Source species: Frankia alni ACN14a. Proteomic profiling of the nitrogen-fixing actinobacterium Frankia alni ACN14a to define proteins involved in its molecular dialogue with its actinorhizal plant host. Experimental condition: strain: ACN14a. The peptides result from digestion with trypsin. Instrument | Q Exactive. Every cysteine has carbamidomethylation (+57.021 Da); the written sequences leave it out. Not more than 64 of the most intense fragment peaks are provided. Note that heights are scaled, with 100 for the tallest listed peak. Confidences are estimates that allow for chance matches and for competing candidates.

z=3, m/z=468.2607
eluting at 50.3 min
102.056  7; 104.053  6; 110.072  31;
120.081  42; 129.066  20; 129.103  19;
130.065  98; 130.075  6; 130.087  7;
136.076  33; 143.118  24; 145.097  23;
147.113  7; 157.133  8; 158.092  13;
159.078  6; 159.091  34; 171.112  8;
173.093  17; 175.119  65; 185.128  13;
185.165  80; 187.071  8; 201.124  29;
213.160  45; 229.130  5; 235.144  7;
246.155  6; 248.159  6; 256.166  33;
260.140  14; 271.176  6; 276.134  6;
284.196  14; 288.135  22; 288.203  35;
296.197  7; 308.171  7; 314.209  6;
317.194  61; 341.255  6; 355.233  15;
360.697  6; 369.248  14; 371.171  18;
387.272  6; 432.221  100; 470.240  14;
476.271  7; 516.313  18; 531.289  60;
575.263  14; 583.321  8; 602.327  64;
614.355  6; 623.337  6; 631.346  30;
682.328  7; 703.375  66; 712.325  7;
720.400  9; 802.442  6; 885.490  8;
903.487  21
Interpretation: LVTWTVTAVDAAR - almost certain, 99%
Theoretical neutral mass: 1401.7616 Da
Matched intensity: 57%
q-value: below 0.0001
From protein: GP-PDE domain-containing protein (FRAAL5997, Q0RD52)
Residues: 190-202
Species: Frankia alni
Observed mass: 1401.760 Da
Peaks accounted for:
102.056  7 [?]; 104.053  6 [?]; 110.072  31 [?];
120.081  42 [?]; 129.066  20 [?]; 129.103  19 [?];
130.065  98 [?]; 130.075  6 [?]; 130.087  7 [?];
136.076  33 [?]; 143.118  24 [internal-AV-CO]; 145.097  23 [internal-TA-CO];
147.113  7 [?]; 157.133  8 [?]; 158.092  13 [y1-NH3];
159.078  6 [internal-DA-CO]; 159.091  34 [immonium W]; 171.112  8 [internal-AV];
173.093  17 [internal-TA]; 175.119  65 [y1]; 185.128  13 [?];
185.165  80 [a2]; 187.071  8 [internal-DA]; 201.124  29 [internal-VT];
213.160  45 [b2]; 229.130  5 [y2-NH3]; 235.144  7 [?];
246.155  6 [y2]; 248.159  6 [?]; 256.166  33 [?];
260.140  14 [internal-TW-CO]; 271.176  6 [?]; 276.134  6 [?];
284.196  14 [?]; 288.135  22 [internal-TW]; 288.203  35 [?];
296.197  7 [b3-H2O]; 308.171  7 [?]; 314.209  6 [b3];
317.194  61 [y3]; 341.255  6 [?]; 355.233  15 [?];
360.697  6 [?]; 369.248  14 [?]; 371.171  18 [?];
387.272  6 [?]; 432.221  100 [y4]; 470.240  14 [?];
476.271  7 [?]; 516.313  18 [?]; 531.289  60 [y5];
575.263  14 [?]; 583.321  8 [b5-H2O]; 602.327  64 [y6];
614.355  6 [?]; 623.337  6 [?]; 631.346  30 [?];
682.328  7 [?]; 703.375  66 [y7]; 712.325  7 [?];
720.400  9 [?]; 802.442  6 [y8]; 885.490  8 [?];
903.487  21 [y9]